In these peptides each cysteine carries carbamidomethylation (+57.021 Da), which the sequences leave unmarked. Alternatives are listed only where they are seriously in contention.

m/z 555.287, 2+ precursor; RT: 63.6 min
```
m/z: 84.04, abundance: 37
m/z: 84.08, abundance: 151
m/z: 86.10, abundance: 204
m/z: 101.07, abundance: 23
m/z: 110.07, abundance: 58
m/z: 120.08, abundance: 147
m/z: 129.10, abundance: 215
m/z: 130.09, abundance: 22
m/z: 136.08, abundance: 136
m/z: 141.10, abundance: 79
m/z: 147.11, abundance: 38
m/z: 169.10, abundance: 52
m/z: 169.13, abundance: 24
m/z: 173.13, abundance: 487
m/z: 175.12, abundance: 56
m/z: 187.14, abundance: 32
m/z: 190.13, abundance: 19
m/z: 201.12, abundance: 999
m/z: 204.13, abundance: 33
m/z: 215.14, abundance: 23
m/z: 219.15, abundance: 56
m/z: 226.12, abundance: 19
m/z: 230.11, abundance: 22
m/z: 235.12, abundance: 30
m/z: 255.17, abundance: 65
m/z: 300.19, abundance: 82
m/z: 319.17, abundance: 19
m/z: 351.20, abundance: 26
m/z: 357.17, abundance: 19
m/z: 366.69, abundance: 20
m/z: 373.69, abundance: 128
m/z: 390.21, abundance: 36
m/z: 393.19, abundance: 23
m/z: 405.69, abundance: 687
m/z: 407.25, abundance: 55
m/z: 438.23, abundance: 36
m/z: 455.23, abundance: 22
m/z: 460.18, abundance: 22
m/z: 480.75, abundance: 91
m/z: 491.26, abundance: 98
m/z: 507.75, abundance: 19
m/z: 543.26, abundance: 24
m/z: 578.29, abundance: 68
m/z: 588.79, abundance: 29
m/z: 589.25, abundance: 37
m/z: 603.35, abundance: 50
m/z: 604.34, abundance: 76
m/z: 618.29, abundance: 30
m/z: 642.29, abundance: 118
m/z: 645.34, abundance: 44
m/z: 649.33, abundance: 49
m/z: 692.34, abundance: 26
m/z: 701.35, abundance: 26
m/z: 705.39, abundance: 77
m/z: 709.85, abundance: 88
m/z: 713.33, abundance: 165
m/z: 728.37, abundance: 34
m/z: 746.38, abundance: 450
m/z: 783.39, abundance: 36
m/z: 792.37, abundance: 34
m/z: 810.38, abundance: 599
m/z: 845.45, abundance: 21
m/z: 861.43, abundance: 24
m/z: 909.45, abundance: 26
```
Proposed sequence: SLVPAGM[+15.9949]SFGK
Match confidence: 0.99
PTMs: oxidation on M7 | Theoretical neutral mass: 1108.5587 Da | Explained intensity: 76% | Backbone bonds with an ion: 8 of 10
Explained peaks: {"84.08": "Imm-K-NH3", "86.10": "Imm-L/I", "120.08": "Imm-F", "129.10": "y1-H2O+", "130.09": "y1-NH3+", "141.10": "internal PA-CO", "147.11": "y1+", "169.10": "internal PA", "173.13": "a2+", "201.12": "b2+", "204.13": "y2+", "226.12": "internal PAG", "300.19": "b3+", "351.20": "y3+", "357.17": "y7++", "373.69": "y8-CH4SO++", "405.69": "y8++", "438.23": "y4+", "455.23": "y9++", "460.18": "internal PAGM[+15.9949]S", "578.29": "y6-CH4SO+", "642.29": "y6+", "649.33": "y7-CH4SO+", "713.33": "y7+", "746.38": "y8-CH4SO+", "792.37": "y8-H2O+", "810.38": "y8+", "845.45": "y9-CH4SO+", "909.45": "y9+"}
Further peaks fit a co-eluting peptide: FGLKGNDQVTLTASGR, charge 3, m/z 555.30; its peaks: y1+ 175.12, y3+ 319.17, y4+ 390.21, y5+ 491.26, y6+ 604.34, y7+ 705.39

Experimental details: This one is from Bacillus atrophaeus ATCC 9372. Spore proteins briefly migrated on SDS-PAGE, excised as a single band, trypsin digested, and analysed by LC-MS/MS on a Q Exactive HF. The enzyme used for digestion was trypsin. The spectra were recorded on Q Exactive HF.